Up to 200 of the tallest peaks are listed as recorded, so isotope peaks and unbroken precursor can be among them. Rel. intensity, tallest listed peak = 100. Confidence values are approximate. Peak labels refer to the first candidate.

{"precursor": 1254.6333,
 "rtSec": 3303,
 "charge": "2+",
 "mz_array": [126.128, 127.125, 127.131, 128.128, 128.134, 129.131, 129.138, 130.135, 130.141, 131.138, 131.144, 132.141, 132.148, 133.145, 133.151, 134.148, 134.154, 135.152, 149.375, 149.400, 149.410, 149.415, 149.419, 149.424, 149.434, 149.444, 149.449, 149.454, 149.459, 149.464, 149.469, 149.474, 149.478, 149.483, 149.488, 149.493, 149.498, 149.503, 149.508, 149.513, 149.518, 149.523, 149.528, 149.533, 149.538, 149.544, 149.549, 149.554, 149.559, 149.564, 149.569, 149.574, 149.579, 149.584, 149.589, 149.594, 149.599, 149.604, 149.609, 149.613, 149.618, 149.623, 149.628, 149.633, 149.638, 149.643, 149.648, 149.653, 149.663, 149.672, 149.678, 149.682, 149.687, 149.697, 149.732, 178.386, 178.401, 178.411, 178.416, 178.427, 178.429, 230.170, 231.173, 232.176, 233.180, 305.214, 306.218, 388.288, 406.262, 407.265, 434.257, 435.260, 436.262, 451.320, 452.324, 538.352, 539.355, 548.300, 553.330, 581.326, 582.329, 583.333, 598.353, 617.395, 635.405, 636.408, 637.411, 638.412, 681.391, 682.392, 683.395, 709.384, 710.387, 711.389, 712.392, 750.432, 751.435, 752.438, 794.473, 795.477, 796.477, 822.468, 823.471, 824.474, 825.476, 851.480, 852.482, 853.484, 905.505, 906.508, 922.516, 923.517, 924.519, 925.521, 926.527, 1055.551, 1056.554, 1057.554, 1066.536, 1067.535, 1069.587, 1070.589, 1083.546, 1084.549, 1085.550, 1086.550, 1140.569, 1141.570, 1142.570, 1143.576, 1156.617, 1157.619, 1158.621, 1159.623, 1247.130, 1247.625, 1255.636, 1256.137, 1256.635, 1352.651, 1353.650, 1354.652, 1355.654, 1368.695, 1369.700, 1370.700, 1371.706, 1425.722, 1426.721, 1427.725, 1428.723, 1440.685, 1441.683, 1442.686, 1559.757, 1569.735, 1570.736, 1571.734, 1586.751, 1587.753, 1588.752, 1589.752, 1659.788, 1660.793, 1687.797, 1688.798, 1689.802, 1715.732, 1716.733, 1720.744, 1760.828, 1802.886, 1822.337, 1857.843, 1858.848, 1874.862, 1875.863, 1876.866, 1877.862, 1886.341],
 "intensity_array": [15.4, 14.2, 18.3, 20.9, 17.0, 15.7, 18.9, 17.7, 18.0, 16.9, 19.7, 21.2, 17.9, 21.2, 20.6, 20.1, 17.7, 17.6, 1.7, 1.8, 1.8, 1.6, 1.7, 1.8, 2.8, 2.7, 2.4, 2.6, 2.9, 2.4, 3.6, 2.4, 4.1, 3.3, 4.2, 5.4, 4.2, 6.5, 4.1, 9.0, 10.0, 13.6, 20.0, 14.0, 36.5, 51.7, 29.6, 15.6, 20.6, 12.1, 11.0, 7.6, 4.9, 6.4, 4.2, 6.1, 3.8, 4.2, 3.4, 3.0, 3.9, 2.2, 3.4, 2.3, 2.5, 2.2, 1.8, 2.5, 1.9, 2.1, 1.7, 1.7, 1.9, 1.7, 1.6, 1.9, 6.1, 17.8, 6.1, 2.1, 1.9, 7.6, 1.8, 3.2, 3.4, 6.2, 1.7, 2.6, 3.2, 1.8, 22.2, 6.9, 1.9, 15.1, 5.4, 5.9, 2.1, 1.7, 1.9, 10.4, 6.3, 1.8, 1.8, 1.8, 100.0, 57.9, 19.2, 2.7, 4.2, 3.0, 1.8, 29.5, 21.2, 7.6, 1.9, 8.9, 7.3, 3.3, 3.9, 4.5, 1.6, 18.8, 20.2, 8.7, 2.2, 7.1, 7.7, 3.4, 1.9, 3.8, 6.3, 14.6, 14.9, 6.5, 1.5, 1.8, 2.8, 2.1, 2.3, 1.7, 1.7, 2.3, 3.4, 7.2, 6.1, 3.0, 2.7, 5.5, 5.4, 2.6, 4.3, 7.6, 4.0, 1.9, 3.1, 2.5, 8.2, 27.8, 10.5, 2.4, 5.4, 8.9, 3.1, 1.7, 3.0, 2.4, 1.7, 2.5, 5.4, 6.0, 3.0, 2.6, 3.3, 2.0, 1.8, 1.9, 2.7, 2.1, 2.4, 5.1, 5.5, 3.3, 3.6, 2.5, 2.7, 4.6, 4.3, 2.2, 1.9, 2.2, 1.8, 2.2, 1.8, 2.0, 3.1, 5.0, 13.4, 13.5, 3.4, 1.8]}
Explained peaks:
y(1) +K[+304.2071]	451.320
y(2) +S	538.352
y(3) +P	635.405
y(4) +D	750.432
y(5) +T	851.480
y(6) +A	922.516
y(7) +F	1069.587
y(8) +S	1156.617
y(10) +PD	1368.695
y(11) +G	1425.722
b(1) +[+304.2071]-E	434.257
b(2) +F	581.326
b(3) +Q	709.384
b(4) +I	822.468
b(5) +T	923.517
b(6) +C[+57.0215]	1083.546
b(7) +G	1140.569
b(9) +PD	1352.651
b(11) +SF	1586.751
y(3)-H2O	617.395
b(5)-H2O	905.505
b(11)-NH3	1569.735
a(1)	406.262
a(2)	553.330
a(3)	681.391
a(4)	794.473
a(6)	1055.551
whole tag	305.214
reporter ion	126.128
reporter ion	127.125
reporter ion	127.131
reporter ion	128.128
reporter ion	128.134
reporter ion	129.131
reporter ion	129.138
reporter ion	130.135
reporter ion	130.141
reporter ion	131.138
reporter ion	131.144
reporter ion	132.141
reporter ion	132.148
reporter ion	133.145
reporter ion	133.151
reporter ion	134.148
reporter ion	134.154
reporter ion	135.152
whole tag isotope	306.218
a(1) isotope	407.265
b(1) isotope	435.260
b(1) 2nd isotope	436.262
y(1) isotope	452.324
y(2) isotope	539.355
b(2) isotope	582.329
b(2) 2nd isotope	583.333
y(3) isotope	636.408
y(3) 2nd isotope	637.411
y(3) 3rd isotope	638.412
a(3) isotope	682.392
a(3) 2nd isotope	683.395
b(3) isotope	710.387
b(3) 2nd isotope	711.389
b(3) 3rd isotope	712.392
y(4) isotope	751.435
y(4) 2nd isotope	752.438
y(5) isotope	852.482
y(5) 2nd isotope	853.484
b(5) isotope	924.519
b(5) 2nd isotope	925.521
b(5) 3rd isotope	926.527
y(7) isotope	1070.589
b(11)-NH3 isotope	1570.736
b(11)-NH3 2nd isotope	1571.734
Call: [+304.2071]-EFQITC[+57.0215]GPDSFATDPSK[+304.2071], probability 0.99
Monoisotopic mass: 2507.2499 Da
Backbone bonds with an ion: 15 of 16
Source protein: Presequence protease, mitochondrial (PITRM1, Q5JRX3)
Neutral mass: 2507.252 Da
Order not shown by the fragments: P8-D9

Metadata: Species: Homo sapiens. Conditions of this sample: strain: HCT116; material: cell lysate; extract: soluble fraction after 48-58 °C heat gradient; multiplexed treatments: water control, O-acetyl-ADP-ribose, ADP-ribose, nicotinamide, NAD, AMP (1 mM each). The proteins had been digested by trypsin. MS2 spectra: HCD, acquired on Orbitrap Fusion Lumos.